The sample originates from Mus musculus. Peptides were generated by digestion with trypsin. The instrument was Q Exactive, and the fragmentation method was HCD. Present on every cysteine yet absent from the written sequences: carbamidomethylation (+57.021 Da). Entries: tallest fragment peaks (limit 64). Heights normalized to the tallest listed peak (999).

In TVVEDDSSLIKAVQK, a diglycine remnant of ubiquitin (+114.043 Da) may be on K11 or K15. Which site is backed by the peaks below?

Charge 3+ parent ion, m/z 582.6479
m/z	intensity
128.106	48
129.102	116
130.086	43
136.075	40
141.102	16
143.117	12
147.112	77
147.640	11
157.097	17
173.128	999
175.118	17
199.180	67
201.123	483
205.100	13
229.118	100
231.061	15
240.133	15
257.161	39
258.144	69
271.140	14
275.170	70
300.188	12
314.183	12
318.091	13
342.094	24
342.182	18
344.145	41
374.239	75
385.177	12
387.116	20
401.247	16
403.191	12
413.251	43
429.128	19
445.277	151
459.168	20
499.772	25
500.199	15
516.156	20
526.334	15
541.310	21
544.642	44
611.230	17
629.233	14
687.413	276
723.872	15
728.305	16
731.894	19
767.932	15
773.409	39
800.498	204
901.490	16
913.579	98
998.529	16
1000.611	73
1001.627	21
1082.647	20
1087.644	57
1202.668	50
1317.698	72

The assignment to K11 agrees with y1 at 147.112, y3 at 374.239 and y4 at 445.277, while the assignment to K15 does not. TVVEDDSSLIK[+114.0429]AVQK, with K11 as the site.

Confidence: 99%
Fragment annotation: 173.128 a2, 201.123 b2, 687.413 y5, 800.498 y6, 445.277 y4, 129.102 y1-18, 229.118 int. VE, 913.579 y7, 147.112 y1, 374.239 y3, 1000.611 y8, 1317.698 y11, 275.170 y2, 258.144 y2-17, 1087.644 y9, 1202.668 y10, 413.251 int. K[+114.0429]AV, 130.086 y1-17, 344.145 int. VED, 257.161 y2-18, 773.409 y13^2, 541.310 int. K[+114.0429]AVQ, 459.168 int. VEDD, 728.305 b7-18, 231.061 int. DD, 526.334 int. IK[+114.0429]AV, 723.872 y12^2, 318.091 int. DDS, 314.183 int. K[+114.0429]A, 300.188 b3